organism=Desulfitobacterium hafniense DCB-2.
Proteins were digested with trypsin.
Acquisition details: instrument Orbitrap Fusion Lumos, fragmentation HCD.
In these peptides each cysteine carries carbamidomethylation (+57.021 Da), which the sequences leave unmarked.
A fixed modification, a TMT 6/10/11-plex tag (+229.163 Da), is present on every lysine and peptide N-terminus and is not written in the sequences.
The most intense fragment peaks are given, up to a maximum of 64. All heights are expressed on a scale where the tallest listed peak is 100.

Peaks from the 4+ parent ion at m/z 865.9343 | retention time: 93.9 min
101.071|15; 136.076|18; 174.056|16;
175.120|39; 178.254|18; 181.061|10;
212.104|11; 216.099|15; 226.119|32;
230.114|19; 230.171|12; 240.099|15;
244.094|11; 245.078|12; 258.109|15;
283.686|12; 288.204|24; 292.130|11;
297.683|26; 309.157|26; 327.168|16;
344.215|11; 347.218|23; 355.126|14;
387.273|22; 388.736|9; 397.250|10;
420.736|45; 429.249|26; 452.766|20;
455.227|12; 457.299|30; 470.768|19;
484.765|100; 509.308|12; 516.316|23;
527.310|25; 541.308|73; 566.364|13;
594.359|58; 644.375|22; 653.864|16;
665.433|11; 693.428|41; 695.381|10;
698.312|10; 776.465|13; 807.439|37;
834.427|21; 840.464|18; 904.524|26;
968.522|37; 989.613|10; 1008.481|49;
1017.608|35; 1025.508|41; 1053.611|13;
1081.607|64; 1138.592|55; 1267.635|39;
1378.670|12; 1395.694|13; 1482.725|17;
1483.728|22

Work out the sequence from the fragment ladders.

Precursor m/z 865.9343, charge 4+, neutral mass 3459.708 Da.

y series from the C-terminal end, starting value H2O + H+ (19.018):
y1 175.120: +156.102 = R
y2 288.204: +113.084 = L/I
y3 387.273: +99.069 = V
y4 516.316: +129.043 = E
y5 644.375: +128.059 = Q
y6 807.439: +163.064 = Y
y 1025.508: +218.069 = a mass that would fit A + M(+15.99), or M + S
y 1138.592: +113.084 = L/I
y 1267.635: +129.043 = E
y 1395.694: +128.059 = Q
y 1482.725: +87.031 = S
How far from the last y ion to MH+? 1977.99 = a stretch that the mass alone does not identify

b-ion series, N-terminus onward, starting at 1.007 (a proton):
b1 344.215: +343.208 = N with the terminal +229.16
b2 457.299: +113.084 = L/I
b3 594.359: +137.060 = H
b4 693.428: +99.069 = V
b5 840.464: +147.036 = M(+15.99)
b6 968.522: +128.058 = Q
b7 1081.607: +113.085 = L/I

From b 1081.607, y 1482.725 and the neutral mass: 897.39 = a stretch that the mass alone does not identify

Sequence with mass gaps: NLHVM[Oxidation]QL[897.39]SQEL[218.069]YQEVLR. Each L may be isoleucine.

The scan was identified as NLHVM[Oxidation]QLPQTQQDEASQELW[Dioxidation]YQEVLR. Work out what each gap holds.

897.39 = PQTQQDEA (calculated 897.383)
218.069 = W[Dioxidation] (calculated 218.069)
Whole peptide: calculated 3459.693 Da, measured 3459.708.

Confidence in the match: 0.90
Peaks accounted for:
101.071	immonium Q
136.076	immonium Y
175.120	y1
212.104	internal QT-H2O
216.099	internal SQ
226.119	internal PQ
230.114	internal QT
230.171	cleaved tag
240.099	internal QE-H2O
244.094	internal QD
245.078	internal DE
258.109	internal QE
288.204	y2
292.130	internal YQ
297.683	b3 2+
309.157	internal PQT-H2O
327.168	internal PQT
344.215	b1
347.218	b4 2+
387.273	y3
420.736	b5 2+
455.227	internal PQTQ
457.299	b2
484.765	b6 2+
516.316	y4
541.308	b7 2+
566.364	a3
594.359	b3
644.375	y5
653.864	b9 2+
665.433	a4
693.428	b4
695.381	b10-H2O 2+
698.312	internal PQTQQD
776.465	b5-CH4SO
807.439	y6
840.464	b5
904.524	b6-CH4SO
968.522	b6
1008.481	y7-NH3
1017.608	b7-CH4SO
1025.508	y7
1053.611	a7
1081.607	b7
1138.592	y8
1267.635	y9
1378.670	y10-NH3
1395.694	y10
1482.725	y11
1483.728	y11 13C